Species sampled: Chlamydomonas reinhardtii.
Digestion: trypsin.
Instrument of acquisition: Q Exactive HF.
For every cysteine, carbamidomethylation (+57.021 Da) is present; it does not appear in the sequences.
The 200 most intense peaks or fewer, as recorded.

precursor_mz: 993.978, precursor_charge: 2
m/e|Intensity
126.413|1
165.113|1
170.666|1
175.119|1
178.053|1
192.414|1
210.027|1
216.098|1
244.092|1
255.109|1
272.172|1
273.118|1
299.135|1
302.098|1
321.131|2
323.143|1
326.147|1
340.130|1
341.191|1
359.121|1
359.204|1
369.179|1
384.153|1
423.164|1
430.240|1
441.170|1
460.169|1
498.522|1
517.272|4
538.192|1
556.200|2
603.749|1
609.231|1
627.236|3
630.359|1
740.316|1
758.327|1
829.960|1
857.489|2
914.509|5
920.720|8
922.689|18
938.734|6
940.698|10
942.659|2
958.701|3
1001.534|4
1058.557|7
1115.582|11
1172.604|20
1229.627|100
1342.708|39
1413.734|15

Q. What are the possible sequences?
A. GGTGADDALGGGGSGGGLLSASPR
P(correct): 0.99

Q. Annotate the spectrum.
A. 1229.627 [y15+], 1342.708 [y16+], 1172.604 [y14+], 1413.734 [y17+], 1115.582 [y13+], 1058.557 [y12+], 914.509 [y10+], 517.272 [y5+], 1001.534 [y11+], 627.236 [b8-H2O+], 857.489 [y9+], 556.200 [b7-H2O+], 359.204 [y3+], 630.359 [y6+], 272.172 [y2+], 740.316 [b9-H2O+], 326.147 [b5-H2O+], 758.327 [b9+], 430.240 [y4+], 441.170 [b6-H2O+], 302.098 [internal-ADD], 359.121 [internal-GADD], 341.191 [y3-H2O+], 255.109 [b4-H2O+], 175.119 [y1+], 244.092 [internal-GAD], 273.118 [b4+], 216.098 [b3+]

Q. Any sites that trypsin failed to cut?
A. No site was missed.